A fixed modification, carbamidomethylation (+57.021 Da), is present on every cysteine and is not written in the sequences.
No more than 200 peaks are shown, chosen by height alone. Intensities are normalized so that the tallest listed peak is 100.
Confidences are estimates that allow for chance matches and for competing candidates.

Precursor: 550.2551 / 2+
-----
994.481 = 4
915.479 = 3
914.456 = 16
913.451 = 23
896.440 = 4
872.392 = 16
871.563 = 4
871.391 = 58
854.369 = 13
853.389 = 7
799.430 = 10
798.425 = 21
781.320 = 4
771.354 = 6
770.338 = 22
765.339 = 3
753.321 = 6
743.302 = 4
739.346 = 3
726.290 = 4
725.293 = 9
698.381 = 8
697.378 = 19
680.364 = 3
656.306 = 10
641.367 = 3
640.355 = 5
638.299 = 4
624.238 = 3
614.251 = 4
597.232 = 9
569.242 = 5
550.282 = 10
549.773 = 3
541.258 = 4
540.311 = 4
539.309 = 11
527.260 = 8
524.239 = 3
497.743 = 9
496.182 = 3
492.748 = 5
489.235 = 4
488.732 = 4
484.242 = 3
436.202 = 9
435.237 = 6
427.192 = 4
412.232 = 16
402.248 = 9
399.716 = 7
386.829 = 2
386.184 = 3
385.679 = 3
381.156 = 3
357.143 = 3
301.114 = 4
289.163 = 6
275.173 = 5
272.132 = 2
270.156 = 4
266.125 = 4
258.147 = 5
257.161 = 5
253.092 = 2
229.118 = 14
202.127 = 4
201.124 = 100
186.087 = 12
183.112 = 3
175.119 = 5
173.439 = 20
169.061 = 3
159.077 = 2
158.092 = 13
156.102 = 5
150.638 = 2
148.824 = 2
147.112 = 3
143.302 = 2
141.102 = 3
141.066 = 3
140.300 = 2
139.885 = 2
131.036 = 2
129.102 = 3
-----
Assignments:
- y1+ +K, 147.112
- y2+ +Q, 275.173
- y3+ +H, 412.232
- y4+ +D, 527.260
- y5+ +E, 656.306
- y6+ +N, 770.338
- y6++, 385.679
- y7+ +T, 871.391
- y7++, 436.202
- y8++ +I, 492.748
- b2+ +DI, 229.118
- y1-H2O+, 129.102
- y2-H2O+, 257.161
- y2-NH3+, 258.147
- y5-H2O+, 638.299
- y6-NH3+, 753.321
- y7-H2O+, 853.389
- y7-NH3+, 854.369
- y7-H2O++, 427.192
- a2+, 201.124
- prec-H2O++, 541.258
- int(DH), 253.092
- int(HQ), 266.125
- int(DHQ), 381.156
- int(NEDH), 496.182
- a2+ isotope, 202.127
- y6++ isotope, 386.184
- y7+ isotope, 872.392
Top hit: DITNEDHQK
Match confidence: secure, 99%
Modified residues: none | Formula: C44H70N14O19 | Calculated mass: 1098.4942 Da | Mass error: +1.3 ppm | Share of listed intensity explained: 49% | Cleavages seen: 8 of 8 | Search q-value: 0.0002 | From protein: Testis-expressed protein 9 (Tex9, Q9D845) | Residues: 318-326 | Species: Mus musculus | Observed mass: 1098.496 Da
Probably co-isolated: NADTGTHLNR [z=2] - y1+ 175.119, b2+ 186.087, y2+ 289.163, b3+ 301.114, y3+ 402.248, y4+ 539.309, y5+ 640.355, y6+ 697.378, y7+ 798.425, y8+ 913.451

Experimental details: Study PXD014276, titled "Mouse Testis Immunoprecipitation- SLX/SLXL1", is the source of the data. The analysed material came from Mus musculus. Experimental condition: material: testis lysate; treatment: SLX/SLXL1 antibody immunoprecipitation. Digested with trypsin. Fragmented by HCD.